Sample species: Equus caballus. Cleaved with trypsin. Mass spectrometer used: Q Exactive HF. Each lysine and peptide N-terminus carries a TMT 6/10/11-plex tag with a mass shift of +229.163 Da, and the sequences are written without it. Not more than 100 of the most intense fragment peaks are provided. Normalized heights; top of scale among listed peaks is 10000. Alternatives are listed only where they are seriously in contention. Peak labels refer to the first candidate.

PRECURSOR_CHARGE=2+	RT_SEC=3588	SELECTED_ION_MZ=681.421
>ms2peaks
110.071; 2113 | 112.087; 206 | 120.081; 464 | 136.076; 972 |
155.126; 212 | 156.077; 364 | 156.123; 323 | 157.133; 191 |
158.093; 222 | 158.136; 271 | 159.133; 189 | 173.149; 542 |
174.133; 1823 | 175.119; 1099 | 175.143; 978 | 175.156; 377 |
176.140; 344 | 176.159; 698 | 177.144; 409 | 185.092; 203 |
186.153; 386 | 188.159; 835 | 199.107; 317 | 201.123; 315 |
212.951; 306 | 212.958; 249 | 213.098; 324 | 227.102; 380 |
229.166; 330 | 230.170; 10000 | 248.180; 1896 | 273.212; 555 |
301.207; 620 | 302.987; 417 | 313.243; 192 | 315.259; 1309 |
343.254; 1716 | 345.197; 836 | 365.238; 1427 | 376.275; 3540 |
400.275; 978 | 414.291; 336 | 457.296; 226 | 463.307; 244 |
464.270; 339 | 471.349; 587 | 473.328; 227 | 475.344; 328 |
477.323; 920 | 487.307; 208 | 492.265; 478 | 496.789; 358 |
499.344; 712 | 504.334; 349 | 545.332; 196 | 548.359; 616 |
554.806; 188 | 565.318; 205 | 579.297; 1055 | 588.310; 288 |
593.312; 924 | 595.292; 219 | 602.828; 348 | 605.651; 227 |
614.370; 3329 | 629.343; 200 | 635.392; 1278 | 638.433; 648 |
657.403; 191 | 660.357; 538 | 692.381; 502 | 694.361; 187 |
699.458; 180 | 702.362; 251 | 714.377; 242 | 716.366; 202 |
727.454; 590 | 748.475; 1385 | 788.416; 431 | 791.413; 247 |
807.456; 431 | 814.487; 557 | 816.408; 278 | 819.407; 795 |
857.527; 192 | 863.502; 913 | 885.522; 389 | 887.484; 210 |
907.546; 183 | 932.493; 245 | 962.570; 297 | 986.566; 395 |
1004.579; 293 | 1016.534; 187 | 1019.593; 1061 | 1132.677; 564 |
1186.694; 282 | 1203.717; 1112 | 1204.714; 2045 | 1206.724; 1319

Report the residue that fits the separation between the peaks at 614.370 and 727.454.
The step is 113.084; leucine or isoleucine (L/I) has residue mass 113.084 and matches it.

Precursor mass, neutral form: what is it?
1360.827 Da, where the mass equals 2 times (m/z − 1.00728).

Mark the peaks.
y1 +K = 376.275; y2 +T = 477.323; y3 +A = 548.359; y4 +S = 635.392; y5 +I = 748.475; y6 +D = 863.502; y7 +V = 962.570; y8 +G = 1019.593; b1 +L = 343.254; b2 +G = 400.275; b3 +V = 499.344; b4 +D = 614.370; b5 +I = 727.454; b6 +S = 814.487; b7 +A = 885.522; b8 +T = 986.566; a1 = 315.259; a3 = 471.349; a5 = 699.458; a7 = 857.527; cleaved tag = 230.170

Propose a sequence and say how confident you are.
LGVDISATK [confident]